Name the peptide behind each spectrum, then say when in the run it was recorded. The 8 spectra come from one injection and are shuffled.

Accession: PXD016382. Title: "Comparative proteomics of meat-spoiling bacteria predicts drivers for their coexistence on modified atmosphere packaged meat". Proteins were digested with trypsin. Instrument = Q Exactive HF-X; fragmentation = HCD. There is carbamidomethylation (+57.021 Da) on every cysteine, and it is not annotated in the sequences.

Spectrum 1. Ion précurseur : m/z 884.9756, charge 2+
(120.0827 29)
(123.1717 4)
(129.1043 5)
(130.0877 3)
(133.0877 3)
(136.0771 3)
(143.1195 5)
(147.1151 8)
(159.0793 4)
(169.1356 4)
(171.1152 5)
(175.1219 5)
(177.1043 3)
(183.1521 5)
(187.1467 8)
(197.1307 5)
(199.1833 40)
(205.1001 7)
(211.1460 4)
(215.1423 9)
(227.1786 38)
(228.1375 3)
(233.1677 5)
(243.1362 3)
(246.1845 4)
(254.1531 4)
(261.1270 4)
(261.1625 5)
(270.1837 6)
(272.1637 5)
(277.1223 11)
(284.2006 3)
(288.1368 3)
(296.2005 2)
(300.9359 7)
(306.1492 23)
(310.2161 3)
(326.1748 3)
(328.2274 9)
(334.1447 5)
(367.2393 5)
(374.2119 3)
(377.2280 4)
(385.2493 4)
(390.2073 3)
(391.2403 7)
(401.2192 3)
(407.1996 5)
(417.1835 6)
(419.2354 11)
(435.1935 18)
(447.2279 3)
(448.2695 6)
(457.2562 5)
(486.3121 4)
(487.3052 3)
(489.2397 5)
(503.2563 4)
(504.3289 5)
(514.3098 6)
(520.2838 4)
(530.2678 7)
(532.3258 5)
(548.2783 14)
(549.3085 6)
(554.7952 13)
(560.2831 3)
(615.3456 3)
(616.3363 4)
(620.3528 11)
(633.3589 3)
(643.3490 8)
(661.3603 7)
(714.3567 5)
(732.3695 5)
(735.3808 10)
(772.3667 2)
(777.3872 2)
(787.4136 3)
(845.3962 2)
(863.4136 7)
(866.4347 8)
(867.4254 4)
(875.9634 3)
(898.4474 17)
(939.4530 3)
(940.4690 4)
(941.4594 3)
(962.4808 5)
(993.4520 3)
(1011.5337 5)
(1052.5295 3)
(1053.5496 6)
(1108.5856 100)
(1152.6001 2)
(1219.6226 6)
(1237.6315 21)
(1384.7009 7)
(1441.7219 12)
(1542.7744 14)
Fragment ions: y1+ +K 147.1151; y2+ +V 246.1845; y3+ +M 377.2280; y4+ +A 448.2695; y5+ +T 549.3085; y6+ +A 620.3528; y7+ +D 735.3808; y8+ +Y 898.4474; y9+ +I 1011.5337; y10+ +P 1108.5856; y10++ 554.7952; y11+ +E 1237.6315; y12+ +F 1384.7009; y13+ +G 1441.7219; y14+ +T 1542.7744; b2+ +IL 227.1786; b3+ +T 328.2274; b4+ +G 385.2493; b5+ +F 532.3258; b6+ +E 661.3603; y1-H2O+ 129.1043; y1-NH3+ 130.0877; y11-H2O+ 1219.6226; b3-H2O+ 310.2161; b4-H2O+ 367.2393; b5-H2O+ 514.3098; b6-H2O+ 643.3490; a2+ 199.1833; a5+ 504.3289; parent-H2O++ 875.9634; int(TG) 159.0793; int(GF-CO) 177.1043; int(PI-CO) 183.1521; int(LT-CO) 187.1467; int(LT-H2O) 197.1307; int(GF) 205.1001; int(PI) 211.1460; int(LT) 215.1423; int(LTG-H2O) 254.1531; int(LTG) 272.1637; int(FE) 277.1223; int(TGF-H2O) 288.1368; int(TGF) 306.1492; int(GFE) 334.1447; int(PIY) 374.2119; int(LTGF) 419.2354; int(TGFE) 435.1935; int(PIYD) 489.2397; int(EPIY) 503.2563; int(PIYDA) 560.2831; immonium F 120.0827; immonium Y 136.0771
Best candidate: ILTGFEPIYDATAMVK
How sure: 0.99
Alternative assignments: -
Retention time: 60.5 min

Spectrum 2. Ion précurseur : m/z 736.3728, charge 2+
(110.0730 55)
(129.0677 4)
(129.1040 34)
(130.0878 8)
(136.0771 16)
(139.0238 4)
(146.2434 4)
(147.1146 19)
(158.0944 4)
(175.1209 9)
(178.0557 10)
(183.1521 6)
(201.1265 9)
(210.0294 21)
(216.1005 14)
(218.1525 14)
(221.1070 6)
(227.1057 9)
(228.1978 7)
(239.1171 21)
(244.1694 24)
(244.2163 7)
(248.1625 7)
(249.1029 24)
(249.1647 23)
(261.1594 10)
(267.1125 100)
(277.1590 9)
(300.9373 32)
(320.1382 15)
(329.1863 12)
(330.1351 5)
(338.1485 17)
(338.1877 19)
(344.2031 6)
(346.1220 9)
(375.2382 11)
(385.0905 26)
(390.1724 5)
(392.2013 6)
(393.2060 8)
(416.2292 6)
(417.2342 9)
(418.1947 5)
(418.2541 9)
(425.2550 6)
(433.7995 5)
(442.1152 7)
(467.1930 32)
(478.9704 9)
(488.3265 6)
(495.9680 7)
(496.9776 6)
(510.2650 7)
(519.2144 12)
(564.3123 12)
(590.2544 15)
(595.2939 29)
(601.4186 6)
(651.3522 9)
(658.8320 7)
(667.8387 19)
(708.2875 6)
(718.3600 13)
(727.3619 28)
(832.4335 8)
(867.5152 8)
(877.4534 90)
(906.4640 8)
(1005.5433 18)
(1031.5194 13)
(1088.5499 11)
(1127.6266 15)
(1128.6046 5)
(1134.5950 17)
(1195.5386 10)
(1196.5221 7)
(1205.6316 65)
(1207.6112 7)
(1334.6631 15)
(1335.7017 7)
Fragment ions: y1+ +R 175.1209; y3+ +IS 375.2382; y5+ +FE 651.3522; y7+ +PE 877.4534; y8+ +K 1005.5433; y9+ +E 1134.5950; y10+ +A 1205.6316; y11+ +E 1334.6631; y11++ 667.8387; b2+ +HE 267.1125; b3+ +A 338.1485; b4+ +E 467.1930; b5+ +K 595.2939; y1-NH3+ 158.0944; y11-H2O++ 658.8320; b2-H2O+ 249.1029; b3-H2O+ 320.1382; a2+ 239.1171; parent-H2O++ 727.3619; int(IS) 201.1265; int(PE) 227.1057; int(AEK) 329.1863; int(EAE) 330.1351; immonium H 110.0730
Best candidate: HEAEKPEFEISR
How sure: 0.99
Alternative assignments: -
Retention time: 32.6 min

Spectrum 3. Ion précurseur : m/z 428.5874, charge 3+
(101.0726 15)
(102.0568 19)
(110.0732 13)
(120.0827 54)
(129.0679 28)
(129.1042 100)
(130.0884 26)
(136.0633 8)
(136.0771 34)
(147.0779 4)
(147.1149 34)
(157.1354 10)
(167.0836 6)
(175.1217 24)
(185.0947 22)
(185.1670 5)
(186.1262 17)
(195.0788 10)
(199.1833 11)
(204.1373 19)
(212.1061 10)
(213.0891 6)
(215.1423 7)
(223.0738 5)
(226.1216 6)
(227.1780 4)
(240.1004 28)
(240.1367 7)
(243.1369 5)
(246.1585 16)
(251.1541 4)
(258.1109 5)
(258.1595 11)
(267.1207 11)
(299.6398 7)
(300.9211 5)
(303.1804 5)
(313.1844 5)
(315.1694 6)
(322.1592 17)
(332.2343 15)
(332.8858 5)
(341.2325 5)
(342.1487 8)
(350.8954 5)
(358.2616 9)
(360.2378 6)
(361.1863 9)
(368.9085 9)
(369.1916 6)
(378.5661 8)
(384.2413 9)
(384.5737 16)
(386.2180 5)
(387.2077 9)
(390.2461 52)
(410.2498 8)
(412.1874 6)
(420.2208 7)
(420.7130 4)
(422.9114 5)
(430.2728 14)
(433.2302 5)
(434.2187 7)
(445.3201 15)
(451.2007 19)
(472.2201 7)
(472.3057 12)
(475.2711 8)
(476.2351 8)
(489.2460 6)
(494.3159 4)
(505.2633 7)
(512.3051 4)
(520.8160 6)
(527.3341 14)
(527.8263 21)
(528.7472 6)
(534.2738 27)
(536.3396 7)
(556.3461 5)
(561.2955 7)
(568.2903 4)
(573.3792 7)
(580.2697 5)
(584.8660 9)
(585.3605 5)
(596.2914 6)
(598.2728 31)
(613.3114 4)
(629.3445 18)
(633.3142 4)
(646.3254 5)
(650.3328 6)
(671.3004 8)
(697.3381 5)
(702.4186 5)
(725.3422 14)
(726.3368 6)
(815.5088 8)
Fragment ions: y1+ +K 147.1149; y3+ +GK 332.2343; y4+ +L 445.3201; y5+ +Q 573.3792; y6+ +E 702.4186; y7+ +L 815.5088; y8++ +K 472.3057; y9++ +Q 536.3396; y10++ +P 584.8660; y10+++ 390.2461; b2+ +DP 213.0891; b7++ 420.2208; y1-H2O+ 129.1042; y1-NH3+ 130.0884; y5-NH3+ 556.3461; y9-H2O++ 527.3341; y9-NH3++ 527.8263; b2-H2O+ 195.0788; b4-H2O++ 226.1216; a2+ 185.0947; parent-NH3+++ 422.9114; immonium Q 101.0726; immonium E 102.0568
Best candidate: DPQKLEQLGKK
How sure: 0.98
Alternative assignments: -
Retention time: 28.1 min

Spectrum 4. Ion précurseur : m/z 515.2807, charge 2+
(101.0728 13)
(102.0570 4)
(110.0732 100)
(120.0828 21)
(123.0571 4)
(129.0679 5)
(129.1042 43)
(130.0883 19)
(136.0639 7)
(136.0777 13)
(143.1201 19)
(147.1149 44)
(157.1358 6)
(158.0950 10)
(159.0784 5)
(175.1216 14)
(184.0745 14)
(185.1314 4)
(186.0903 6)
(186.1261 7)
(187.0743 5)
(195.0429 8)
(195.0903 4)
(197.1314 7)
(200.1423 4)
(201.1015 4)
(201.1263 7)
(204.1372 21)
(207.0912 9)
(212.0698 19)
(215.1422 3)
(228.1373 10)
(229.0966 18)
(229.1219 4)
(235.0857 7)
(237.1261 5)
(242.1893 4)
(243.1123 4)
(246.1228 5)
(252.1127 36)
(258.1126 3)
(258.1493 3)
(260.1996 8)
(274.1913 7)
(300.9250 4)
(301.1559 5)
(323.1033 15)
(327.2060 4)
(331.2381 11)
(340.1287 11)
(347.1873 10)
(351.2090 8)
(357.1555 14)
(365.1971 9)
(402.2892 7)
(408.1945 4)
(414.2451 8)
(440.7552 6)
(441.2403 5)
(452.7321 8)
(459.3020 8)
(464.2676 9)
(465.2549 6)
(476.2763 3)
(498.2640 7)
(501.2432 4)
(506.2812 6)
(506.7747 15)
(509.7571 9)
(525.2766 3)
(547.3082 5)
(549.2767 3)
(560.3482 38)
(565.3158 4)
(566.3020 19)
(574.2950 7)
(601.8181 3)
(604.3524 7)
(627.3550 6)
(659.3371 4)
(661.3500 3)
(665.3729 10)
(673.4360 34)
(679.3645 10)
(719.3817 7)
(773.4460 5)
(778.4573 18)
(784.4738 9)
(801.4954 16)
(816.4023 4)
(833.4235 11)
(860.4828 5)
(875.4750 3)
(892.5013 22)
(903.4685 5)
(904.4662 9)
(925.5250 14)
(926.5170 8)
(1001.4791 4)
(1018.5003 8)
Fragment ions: y1+ +K 147.1149; y2+ +G 204.1372; y3+ +F 351.2090; y4+ +N 465.2549; y5+ +T 566.3020; y6+ +V 665.3729; y7+ +L 778.4573; y8+ +N 892.5013; b2+ +HN 252.1127; b3+ +L 365.1971; b4+ +V 464.2676; b5+ +T 565.3158; b6+ +N 679.3645; y1-H2O+ 129.1042; y1-NH3+ 130.0883; y2-H2O+ 186.1261; y5-NH3+ 549.2767; y8-NH3+ 875.4750; b2-NH3+ 235.0857; b3-H2O+ 347.1873; b5-H2O+ 547.3082; b6-H2O+ 661.3500; parent-H2O++ 506.2812; parent-NH3++ 506.7747; int(NLV) 327.2060; immonium H 110.0732; immonium F 120.0828
Best candidate: HNLVTNFGK
How sure: 0.90
Alternative assignments: -
Retention time: 34.4 min

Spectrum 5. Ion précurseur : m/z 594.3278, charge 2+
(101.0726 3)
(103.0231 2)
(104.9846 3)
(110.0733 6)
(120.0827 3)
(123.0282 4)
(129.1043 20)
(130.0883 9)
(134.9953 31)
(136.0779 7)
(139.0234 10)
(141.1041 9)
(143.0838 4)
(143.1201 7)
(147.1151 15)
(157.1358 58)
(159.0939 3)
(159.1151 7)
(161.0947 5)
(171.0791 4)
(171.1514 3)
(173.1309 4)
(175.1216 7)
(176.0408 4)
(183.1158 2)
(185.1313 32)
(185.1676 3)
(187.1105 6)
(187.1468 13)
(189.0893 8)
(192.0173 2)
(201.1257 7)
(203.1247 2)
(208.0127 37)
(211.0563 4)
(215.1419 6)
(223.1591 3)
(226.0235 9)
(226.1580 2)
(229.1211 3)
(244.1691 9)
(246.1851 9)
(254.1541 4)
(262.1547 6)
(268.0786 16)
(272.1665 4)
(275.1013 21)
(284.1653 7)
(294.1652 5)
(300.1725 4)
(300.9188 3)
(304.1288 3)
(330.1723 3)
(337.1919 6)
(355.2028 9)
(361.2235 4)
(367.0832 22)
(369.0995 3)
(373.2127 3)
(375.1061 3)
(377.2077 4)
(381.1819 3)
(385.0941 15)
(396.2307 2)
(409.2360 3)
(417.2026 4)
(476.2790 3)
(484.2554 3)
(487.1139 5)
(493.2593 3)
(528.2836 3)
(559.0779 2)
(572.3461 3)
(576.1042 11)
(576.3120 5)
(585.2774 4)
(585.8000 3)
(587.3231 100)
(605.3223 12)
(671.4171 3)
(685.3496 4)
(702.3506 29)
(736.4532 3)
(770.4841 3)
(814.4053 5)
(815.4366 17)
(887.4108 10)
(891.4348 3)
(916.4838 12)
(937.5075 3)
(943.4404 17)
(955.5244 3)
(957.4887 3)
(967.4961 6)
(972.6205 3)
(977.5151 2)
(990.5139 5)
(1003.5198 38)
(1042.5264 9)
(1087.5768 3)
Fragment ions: y1+ +R 175.1216; y2+ +S 262.1547; y3+ +V 361.2235; y5+ +PE 587.3231; y5++ 294.1652; y6+ +D 702.3506; y7+ +L 815.4366; y8+ +T 916.4838; y9+ +S 1003.5198; b2+ +AL 185.1313; b3+ +S 272.1665; b4+ +T 373.2127; y9-H2O++ 493.2593; b3-H2O+ 254.1541; b4-H2O+ 355.2028; a2+ 157.1358; a3+ 244.1691; int(TLD) 330.1723; int(STLD) 417.2026
Best candidate: ALSTLDPEVSR
How sure: 0.99
Alternative assignments: -
Retention time: 41.1 min

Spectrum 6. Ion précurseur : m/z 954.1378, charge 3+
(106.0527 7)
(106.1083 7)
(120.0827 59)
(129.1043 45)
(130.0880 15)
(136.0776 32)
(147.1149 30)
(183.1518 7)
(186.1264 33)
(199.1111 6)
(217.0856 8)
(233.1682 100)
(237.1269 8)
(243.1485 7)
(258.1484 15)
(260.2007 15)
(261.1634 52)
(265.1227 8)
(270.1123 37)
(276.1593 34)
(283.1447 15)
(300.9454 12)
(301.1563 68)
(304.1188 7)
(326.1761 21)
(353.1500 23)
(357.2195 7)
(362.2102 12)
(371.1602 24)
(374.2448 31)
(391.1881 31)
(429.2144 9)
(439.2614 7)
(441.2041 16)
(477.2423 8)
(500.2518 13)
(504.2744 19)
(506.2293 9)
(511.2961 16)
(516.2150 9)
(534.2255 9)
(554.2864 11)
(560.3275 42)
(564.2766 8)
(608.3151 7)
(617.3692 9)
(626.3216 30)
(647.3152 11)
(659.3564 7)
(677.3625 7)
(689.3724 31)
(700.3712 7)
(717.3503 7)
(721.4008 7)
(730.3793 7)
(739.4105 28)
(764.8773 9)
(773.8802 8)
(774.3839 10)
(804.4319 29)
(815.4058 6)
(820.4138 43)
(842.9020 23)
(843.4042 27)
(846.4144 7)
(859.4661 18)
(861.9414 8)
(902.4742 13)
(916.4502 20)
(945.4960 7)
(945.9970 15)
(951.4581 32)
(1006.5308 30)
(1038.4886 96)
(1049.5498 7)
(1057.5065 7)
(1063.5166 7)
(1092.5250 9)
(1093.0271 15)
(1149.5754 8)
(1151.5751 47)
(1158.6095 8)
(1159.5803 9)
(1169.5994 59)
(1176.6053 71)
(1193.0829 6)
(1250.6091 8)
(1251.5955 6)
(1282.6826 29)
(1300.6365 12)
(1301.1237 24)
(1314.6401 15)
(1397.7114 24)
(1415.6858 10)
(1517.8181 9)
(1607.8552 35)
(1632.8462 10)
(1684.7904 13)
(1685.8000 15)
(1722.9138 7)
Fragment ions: y1+ +K 147.1149; y2+ +I 260.2007; y3+ +N 374.2448; y4+ +W 560.3275; y5+ +E 689.3724; y6+ +M 820.4138; y7+ +M 951.4581; y8+ +S 1038.4886; y9+ +L 1151.5751; y10+ +Y 1314.6401; y11+ +T 1415.6858; y14+ +PGD 1684.7904; y14++ 842.9020; y19++ 1092.5250; b2+ +LF 261.1634; b3+ +T 362.2102; b4+ +D 477.2423; b5+ +S 564.2766; b6+ +L 677.3625; b11+ 1176.6053; b15++ 773.8802; y1-H2O+ 129.1043; y1-NH3+ 130.0880; y3-NH3+ 357.2195; b11-NH3+ 1159.5803; b15-H2O++ 764.8773; b16-H2O++ 846.4144; a2+ 233.1682; int(TD) 217.0856; int(TY-CO) 237.1269; int(NK) 243.1485; int(TY) 265.1227; int(PGD) 270.1123; int(TDS) 304.1188; int(PGDT) 371.1602; int(NKGE) 429.2144; int(PGDTY) 534.2255; int(PGDTYL) 647.3152; immonium F 120.0827; immonium Y 136.0776; b15++ iso1 774.3839; y14++ iso1 843.4042; y19++ iso1 1093.0271; y14+ iso1 1685.8000
Best candidate: LFTDSLANKGEPGDTYLSMMEWNIK
How sure: 0.99
Alternative assignments: -
Likely interfering peptide: GKDPLDIYFNQLLDEK, 2+, precursor 954.51. Ions: b2+ 186.1264; y2+ 276.1593; b3+ 301.1563; y3+ 391.1881; y4+ 504.2744; b5+ 511.2961; b6+ 626.3216; b7+ 739.4105; y7+ 859.4661; b8+ 902.4742; y8+ 1006.5308; b9+ 1049.5498; y9+ 1169.5994; y10+ 1282.6826; y11+ 1397.7114; b13+ 1517.8181; y13+ 1607.8552; b14+ 1632.8462
Retention time: 60.2 min

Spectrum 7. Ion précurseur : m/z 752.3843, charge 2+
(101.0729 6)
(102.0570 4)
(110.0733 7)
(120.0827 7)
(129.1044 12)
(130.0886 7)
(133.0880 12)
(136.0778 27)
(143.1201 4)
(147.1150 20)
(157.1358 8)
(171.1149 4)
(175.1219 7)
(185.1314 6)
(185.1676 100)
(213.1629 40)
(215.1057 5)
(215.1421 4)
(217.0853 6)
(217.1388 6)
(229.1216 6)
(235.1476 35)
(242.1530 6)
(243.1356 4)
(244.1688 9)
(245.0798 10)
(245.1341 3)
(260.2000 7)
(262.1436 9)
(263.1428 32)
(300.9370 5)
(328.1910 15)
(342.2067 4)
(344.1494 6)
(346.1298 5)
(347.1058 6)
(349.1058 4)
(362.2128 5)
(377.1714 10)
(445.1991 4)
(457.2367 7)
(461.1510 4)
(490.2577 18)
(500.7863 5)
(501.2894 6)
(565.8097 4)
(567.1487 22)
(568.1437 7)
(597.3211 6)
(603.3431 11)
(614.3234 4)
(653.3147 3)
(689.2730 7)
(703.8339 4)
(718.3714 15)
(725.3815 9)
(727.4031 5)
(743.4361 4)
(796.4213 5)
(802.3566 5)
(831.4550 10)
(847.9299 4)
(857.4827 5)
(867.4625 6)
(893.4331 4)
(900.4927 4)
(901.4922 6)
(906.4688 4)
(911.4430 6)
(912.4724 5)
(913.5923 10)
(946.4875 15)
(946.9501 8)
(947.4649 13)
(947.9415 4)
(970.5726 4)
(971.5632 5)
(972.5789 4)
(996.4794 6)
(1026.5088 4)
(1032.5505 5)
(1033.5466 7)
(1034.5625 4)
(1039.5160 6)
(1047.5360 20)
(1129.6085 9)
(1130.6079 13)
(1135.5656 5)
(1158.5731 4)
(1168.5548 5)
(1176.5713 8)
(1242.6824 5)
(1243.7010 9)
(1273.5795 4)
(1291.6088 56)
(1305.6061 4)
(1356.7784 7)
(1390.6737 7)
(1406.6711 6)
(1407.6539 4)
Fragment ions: y1+ +K 147.1150; y2+ +D 262.1436; y3+ +D 377.1714; y4+ +L 490.2577; y5+ +I 603.3431; y6+ +D 718.3714; y7+ +I 831.4550; y8+ +D 946.4875; y9+ +T 1047.5360; y10+ +E 1176.5713; y11+ +D 1291.6088; y12+ +V 1390.6737; b2+ +IV 213.1629; b3+ +D 328.1910; b4+ +E 457.2367; y1-H2O+ 129.1044; y1-NH3+ 130.0886; y10-H2O+ 1158.5731; a2+ 185.1676; int(VD) 215.1057; int(TD) 217.0853; int(DI) 229.1216; int(DE) 245.0798; int(IDI) 342.2067; int(VDE) 344.1494; int(DET) 346.1298; int(VDET) 445.1991; immonium E 102.0570
Best candidate: IVDETDIDILDDK
How sure: 0.99
Alternative assignments: -
Likely interfering peptide: VYVAANMVTHEGDAAGAGAFFR, 3+, precursor 752.04. Ions: y1+ 175.1219; b2+ 263.1428; b3+ 362.2128; y5+ 597.3211; y7+ 725.3815; y8+ 796.4213; y9+ 867.4625; y11+ 1039.5160; y12+ 1168.5548; y14+ 1406.6711
Retention time: 51.6 min

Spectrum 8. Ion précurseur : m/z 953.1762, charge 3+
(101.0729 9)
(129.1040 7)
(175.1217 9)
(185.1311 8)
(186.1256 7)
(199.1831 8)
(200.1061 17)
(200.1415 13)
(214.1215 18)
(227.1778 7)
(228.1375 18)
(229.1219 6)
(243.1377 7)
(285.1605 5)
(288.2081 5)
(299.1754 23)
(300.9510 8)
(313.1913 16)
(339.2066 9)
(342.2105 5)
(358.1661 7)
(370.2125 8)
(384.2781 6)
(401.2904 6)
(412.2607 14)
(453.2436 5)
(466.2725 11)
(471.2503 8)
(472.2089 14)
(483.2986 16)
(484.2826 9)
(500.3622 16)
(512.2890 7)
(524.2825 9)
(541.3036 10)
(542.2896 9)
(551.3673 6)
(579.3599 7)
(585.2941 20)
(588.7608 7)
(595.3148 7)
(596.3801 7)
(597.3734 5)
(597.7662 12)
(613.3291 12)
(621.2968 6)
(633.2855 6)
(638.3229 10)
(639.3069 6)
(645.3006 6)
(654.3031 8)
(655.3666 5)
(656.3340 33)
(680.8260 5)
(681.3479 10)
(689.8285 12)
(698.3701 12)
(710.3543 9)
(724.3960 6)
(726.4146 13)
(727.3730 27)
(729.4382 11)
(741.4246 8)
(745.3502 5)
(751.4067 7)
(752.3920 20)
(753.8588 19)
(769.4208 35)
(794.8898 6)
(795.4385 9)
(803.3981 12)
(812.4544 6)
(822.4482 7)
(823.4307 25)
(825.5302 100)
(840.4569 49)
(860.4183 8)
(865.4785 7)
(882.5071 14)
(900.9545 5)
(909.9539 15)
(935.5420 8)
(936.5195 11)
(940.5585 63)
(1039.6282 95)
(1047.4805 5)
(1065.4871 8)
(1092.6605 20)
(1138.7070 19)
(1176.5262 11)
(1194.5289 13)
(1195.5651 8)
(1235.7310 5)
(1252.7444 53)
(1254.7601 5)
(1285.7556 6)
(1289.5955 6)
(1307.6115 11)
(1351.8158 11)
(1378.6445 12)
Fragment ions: y1+ +R 175.1217; y2+ +I 288.2081; y3+ +L 401.2904; y4+ +V 500.3622; y7+ +PLD 825.5302; y8+ +D 940.5585; y9+ +V 1039.6282; y10+ +V 1138.7070; y11+ +N 1252.7444; y12+ +V 1351.8158; b9+ 1065.4871; b10+ +E 1194.5289; b10++ 597.7662; b11+ +I 1307.6115; b11++ 654.3031; b12+ +A 1378.6445; b12++ 689.8285; b13++ +Q 753.8588; b14++ +V 803.3981; b15++ +N 860.4183; b16++ +V 909.9539; y5-H2O+ 597.3734; y11-NH3+ 1235.7310; b9-H2O+ 1047.4805; b10-H2O+ 1176.5262; b10-H2O++ 588.7608; b11-H2O+ 1289.5955; b11-H2O++ 645.3006; b12-H2O++ 680.8260; b13-NH3++ 745.3502; b14-NH3++ 794.8898; b16-H2O++ 900.9545; int(AQV) 299.1754; int(IAQ) 313.1913; int(IAQV) 412.2607; immonium Q 101.0729
Best candidate: EFDM(ox)GNQKVEIAQVNVVDPLDVLIR
How sure: 0.99
Alternative assignments: -
Retention time: 63.1 min